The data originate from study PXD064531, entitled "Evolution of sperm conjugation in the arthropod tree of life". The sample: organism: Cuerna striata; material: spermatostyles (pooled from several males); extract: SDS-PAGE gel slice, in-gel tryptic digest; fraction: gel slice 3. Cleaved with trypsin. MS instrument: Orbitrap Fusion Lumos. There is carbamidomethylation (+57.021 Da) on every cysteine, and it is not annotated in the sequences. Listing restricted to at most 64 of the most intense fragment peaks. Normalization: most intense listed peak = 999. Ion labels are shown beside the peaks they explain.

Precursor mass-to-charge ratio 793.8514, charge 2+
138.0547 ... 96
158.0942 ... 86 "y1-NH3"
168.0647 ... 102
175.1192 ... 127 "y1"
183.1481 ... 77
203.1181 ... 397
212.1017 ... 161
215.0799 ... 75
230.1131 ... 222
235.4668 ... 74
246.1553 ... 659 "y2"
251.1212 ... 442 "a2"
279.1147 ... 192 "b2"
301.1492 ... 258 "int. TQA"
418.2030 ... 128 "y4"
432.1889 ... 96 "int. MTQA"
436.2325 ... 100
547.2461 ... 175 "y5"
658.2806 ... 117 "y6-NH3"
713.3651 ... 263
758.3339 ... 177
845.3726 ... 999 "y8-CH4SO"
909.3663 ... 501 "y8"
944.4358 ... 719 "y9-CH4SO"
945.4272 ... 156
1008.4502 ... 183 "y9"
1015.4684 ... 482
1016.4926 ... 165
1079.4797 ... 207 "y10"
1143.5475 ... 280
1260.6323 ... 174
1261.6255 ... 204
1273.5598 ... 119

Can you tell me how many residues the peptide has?
Residues: 14.

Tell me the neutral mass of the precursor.
1585.688 Da, i.e. (m/z − 1.00728) × 2.

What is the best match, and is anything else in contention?
1. FMTQAVSM[Oxidation]QEGDAR [0.99]

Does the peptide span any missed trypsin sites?
No missed cleavages.